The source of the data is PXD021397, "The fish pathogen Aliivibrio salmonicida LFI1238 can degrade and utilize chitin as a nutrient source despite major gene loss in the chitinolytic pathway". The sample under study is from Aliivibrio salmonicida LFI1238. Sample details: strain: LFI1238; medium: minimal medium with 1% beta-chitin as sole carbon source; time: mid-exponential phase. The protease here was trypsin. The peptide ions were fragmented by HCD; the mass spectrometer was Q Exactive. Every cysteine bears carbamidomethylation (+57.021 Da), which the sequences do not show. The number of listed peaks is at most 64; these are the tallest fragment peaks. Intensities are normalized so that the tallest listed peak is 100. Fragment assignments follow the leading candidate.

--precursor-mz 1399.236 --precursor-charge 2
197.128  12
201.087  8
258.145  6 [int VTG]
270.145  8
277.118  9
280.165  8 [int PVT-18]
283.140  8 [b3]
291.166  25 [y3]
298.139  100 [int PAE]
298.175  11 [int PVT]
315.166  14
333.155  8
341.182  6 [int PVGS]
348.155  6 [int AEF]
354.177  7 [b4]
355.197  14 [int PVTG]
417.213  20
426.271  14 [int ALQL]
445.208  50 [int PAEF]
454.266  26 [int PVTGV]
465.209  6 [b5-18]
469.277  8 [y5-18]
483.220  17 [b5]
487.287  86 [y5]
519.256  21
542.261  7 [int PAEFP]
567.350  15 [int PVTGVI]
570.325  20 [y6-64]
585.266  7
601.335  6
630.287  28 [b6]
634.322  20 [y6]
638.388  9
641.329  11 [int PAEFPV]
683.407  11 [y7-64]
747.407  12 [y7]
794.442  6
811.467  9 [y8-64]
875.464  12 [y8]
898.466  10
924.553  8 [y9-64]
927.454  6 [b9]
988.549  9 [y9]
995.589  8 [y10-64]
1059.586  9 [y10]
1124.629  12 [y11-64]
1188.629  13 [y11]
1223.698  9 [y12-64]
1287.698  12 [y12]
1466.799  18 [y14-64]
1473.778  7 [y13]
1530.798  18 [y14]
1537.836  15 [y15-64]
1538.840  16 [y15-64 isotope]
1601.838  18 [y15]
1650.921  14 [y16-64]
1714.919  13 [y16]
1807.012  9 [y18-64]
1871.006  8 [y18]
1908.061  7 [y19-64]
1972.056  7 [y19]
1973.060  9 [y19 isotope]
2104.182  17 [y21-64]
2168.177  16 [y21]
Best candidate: GQPAEFPVTGVIAGWVEALQLM[+15.9949]PVGSK (99%)
Modifications: oxidation on M22
Chemical formula: C128H201N31O37S
Calculated mass: 2796.4520 Da
Explained intensity: 86%
Backbone bonds with an ion: 19 of 26
Source protein: Peptidyl-prolyl cis-trans isomerase (fklB, B6ELM8)
Protein's organism: Aliivibrio salmonicida
Stretches of unproven order: G1-P3, P7-V8, G10-V11, P23-V24, G25-K27